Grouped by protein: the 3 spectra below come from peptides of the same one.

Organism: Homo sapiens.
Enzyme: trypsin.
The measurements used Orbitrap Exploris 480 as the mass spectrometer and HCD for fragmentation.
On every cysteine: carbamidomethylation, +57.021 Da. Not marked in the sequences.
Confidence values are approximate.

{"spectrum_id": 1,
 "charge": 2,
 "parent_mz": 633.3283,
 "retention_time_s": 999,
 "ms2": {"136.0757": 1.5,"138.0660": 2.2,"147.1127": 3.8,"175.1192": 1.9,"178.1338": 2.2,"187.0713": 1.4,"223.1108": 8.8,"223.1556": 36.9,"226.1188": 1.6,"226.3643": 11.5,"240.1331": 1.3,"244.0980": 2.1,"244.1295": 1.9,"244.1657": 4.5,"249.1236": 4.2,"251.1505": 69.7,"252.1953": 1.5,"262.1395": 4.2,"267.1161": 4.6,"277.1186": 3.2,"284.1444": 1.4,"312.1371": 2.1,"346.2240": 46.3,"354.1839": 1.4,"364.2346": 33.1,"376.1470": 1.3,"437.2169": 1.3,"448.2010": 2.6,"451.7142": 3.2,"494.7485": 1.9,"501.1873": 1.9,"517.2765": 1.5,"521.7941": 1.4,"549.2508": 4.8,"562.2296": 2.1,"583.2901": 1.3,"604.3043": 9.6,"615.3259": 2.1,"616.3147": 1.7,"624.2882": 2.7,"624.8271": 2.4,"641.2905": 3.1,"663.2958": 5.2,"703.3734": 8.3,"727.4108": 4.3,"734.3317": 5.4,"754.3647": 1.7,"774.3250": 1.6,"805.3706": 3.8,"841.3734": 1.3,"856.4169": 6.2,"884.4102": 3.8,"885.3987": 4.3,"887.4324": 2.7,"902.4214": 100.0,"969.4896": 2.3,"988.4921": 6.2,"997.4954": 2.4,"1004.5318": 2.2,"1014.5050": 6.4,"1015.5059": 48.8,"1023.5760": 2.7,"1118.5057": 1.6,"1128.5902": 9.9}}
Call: HLIPAANTGES(fo)K
Posterior probability: 90%
Peak identities: y1 (147.11), y2 (262.14), y4 (448.20), y5 (549.25), y6 (663.30), y7 (734.33), y8 (805.37), y9 (902.42), y9++ (451.71), y10 (1015.51), y11 (1128.59), b2 (251.15), b3 (364.23), y2-H2O (244.13), y9-H2O (884.41), y9-NH3 (885.40), y10-H2O (997.50), b3-H2O (346.22), a2 (223.16), internal GE (187.07), internal PAA (240.13)

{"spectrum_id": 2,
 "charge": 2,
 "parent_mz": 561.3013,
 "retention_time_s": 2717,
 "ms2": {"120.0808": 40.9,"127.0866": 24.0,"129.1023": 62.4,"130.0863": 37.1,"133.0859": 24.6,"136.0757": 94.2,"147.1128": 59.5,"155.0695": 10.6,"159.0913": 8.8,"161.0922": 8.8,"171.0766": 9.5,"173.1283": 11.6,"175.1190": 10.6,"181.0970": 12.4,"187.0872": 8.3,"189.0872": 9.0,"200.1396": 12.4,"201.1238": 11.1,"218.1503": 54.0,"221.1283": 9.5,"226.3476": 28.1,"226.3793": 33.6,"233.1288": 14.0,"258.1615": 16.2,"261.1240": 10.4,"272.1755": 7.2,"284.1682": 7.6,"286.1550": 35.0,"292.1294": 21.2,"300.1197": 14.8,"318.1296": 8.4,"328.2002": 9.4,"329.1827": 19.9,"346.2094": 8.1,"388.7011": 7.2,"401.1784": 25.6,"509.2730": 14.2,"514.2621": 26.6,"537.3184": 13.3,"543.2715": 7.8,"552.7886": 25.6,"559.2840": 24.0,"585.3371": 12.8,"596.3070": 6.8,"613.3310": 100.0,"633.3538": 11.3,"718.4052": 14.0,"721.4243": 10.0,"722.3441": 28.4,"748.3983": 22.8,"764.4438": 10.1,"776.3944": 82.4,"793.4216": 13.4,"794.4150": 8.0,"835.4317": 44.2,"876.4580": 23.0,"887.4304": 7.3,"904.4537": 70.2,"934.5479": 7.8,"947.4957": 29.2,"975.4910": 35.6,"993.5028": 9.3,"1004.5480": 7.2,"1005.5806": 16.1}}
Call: REDLVYQAK
Posterior probability: 99%
Peak identities: y1 (147.11), y2 (218.15), y3 (346.21), y4 (509.27), y6 (721.42), b2 (286.16), b3 (401.18), b4 (514.26), b5 (613.33), b6 (776.39), b6++ (388.70), b7 (904.45), b8 (975.49), y1-H2O (129.10), y1-NH3 (130.09), y2-H2O (200.14), y2-NH3 (201.12), y3-H2O (328.20), y3-NH3 (329.18), b5-NH3 (596.31), b7-NH3 (887.43), a5 (585.34), a6 (748.40), a7 (876.46), a8 (947.50), precursor-NH3++ (552.79), internal YQ (292.13), imm(Y) (136.08)

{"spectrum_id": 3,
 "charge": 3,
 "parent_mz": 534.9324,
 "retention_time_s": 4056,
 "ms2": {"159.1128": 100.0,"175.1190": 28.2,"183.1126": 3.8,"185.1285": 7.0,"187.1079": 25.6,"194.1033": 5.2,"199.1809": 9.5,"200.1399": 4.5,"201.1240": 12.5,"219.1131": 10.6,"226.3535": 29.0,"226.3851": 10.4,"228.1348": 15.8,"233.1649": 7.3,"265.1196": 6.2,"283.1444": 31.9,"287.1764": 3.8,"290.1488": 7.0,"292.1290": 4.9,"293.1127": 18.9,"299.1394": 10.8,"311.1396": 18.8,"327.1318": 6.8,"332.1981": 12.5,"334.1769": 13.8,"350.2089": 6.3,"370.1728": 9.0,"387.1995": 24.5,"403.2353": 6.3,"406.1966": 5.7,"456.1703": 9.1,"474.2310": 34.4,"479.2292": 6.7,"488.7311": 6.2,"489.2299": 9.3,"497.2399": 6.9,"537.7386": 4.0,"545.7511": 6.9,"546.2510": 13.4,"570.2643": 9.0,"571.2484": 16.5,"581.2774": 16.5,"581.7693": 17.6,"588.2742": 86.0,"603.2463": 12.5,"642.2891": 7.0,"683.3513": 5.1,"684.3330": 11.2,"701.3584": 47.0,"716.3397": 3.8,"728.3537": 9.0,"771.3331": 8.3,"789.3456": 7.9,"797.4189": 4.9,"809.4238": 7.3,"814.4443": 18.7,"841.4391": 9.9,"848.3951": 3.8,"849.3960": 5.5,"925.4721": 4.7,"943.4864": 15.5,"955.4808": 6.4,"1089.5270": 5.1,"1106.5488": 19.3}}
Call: SVFYYEILNSPDR
Posterior probability: 99%
Peak identities: y1 (175.12), y2 (290.15), y3 (387.20), y3++ (194.10), y4 (474.23), y5 (588.27), y6 (701.36), y7 (814.44), y8 (943.49), y9 (1106.55), b2 (187.11), b3 (334.18), b4 (497.24), b6 (789.35), y3-NH3 (370.17), y5-H2O (570.26), y5-NH3 (571.25), y6-H2O (683.35), y6-NH3 (684.33), y7-NH3 (797.42), y8-H2O (925.47), y9-NH3 (1089.53), b4-H2O (479.23), b5-H2O (642.29), b6-H2O (771.33), a2 (159.11), internal LN-CO (200.14), internal LN (228.13), internal YE-CO (265.12), internal FY-CO (283.14), internal YE (293.11), internal YY-CO (299.14), internal FY (311.14), internal YY (327.13), internal YEI (406.20), internal FYYE (603.25)

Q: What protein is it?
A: 14-3-3 protein epsilon (YWHAE, P62258).

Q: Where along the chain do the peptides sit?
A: REDLVYQAK (4-12), HLIPAANTGESK (107-118), SVFYYEILNSPDR (178-190).

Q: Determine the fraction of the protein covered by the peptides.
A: A total of 34 of 255 residues (13%).